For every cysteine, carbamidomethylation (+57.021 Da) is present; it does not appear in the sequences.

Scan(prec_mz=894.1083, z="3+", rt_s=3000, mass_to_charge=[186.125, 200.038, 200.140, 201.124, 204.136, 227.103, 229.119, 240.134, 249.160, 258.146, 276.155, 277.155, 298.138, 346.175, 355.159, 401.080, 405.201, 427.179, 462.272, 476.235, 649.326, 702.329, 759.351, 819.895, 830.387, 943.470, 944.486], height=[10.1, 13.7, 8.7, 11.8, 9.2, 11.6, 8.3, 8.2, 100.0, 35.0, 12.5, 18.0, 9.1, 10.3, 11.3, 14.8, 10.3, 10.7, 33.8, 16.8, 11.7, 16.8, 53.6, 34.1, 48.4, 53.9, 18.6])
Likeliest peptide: YLSSLKEERM(ox)AAQDVLAGPEAEEK
Match probability: 0.90
Mass error: -1.2 ppm | Backbone bonds with an ion: 9 of 23 | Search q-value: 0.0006 | Protein: 6-phosphogluconate dehydrogenase, NAD(+)-dependent, decarboxylating (gntZ, P12013) | Protein positions: 287-310 | Taxon: Bacillus subtilis | Residues whose order the peaks leave open: Y1-L2, S3-D14, P19-E20, E23-K24
Fragment matches:
249.160,a2
943.470,y9
759.351,y7
830.387,y8
258.146,y2-H2O
819.895,b14++
277.155,b2
476.235,y4
702.329,y6
276.155,y2
201.124,internal LS
227.103,internal PE
355.159,internal AGPE
427.179,internal PEAE
346.175,b3-H2O
405.201,y3
298.138,internal PEA

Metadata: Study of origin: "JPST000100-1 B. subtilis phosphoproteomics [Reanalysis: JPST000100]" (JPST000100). Sample organism: Bacillus subtilis. Sample conditions: extract: phosphopeptide enrichment. Protease: trypsin. What were the spectra measured on? TripleTOF 5600.